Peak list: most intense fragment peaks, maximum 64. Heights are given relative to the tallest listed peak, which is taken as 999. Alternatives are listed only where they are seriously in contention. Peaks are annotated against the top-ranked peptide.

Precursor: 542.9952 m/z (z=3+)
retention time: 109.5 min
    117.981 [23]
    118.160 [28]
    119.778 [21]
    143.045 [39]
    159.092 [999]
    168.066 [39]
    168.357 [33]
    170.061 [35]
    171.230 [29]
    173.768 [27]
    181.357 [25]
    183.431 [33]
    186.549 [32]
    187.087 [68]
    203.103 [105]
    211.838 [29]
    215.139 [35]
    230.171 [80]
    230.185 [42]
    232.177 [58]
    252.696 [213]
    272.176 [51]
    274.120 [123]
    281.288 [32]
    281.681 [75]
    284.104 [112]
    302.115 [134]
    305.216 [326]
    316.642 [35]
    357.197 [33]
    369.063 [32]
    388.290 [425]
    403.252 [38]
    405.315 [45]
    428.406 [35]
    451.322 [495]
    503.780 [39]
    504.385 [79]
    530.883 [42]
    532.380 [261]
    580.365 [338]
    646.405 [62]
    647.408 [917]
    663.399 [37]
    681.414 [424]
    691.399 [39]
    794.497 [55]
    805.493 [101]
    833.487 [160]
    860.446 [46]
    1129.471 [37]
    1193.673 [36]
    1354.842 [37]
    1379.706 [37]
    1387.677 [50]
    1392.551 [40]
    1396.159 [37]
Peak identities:
ion	m/z
y1 +K(+304.21)	451.322
y2 +E	580.365
y3 +T	681.414
y4 +L	794.497
b2 +K(+304.21)V	532.380
b3 +D	647.408
b4 +W	833.487
y2-H2O++	281.681
y3-H2O	663.399
a1	405.315
a2	504.385
a4	805.493
internal-LT	215.139
internal-DW-CO	274.120
internal-DW	302.115
W immonium	159.092
tag ion	305.216
Peptide candidates:
1. K(+304.21)VDWLTEK(+304.21) (0.90)
PTMs: a TMTpro tag on K1 and a TMTpro tag on K8; Calculated monoisotopic mass: 1625.9638 Da; Error: -0.0 ppm; Bonds covered: 6 of 7; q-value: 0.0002; Measured neutral mass: 1625.964 Da; Stretches of unproven order: K1-V2

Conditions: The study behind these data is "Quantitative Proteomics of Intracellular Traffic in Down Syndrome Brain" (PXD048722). The sample is from Mus musculus. Sample conditions: strain: Ts65Dn x B6C3F1 offspring; material: cerebral cortex synaptic fraction; extract: Triton-insoluble synaptic fraction. Proteins were subjected to digestion with trypsin. Run on Orbitrap Fusion.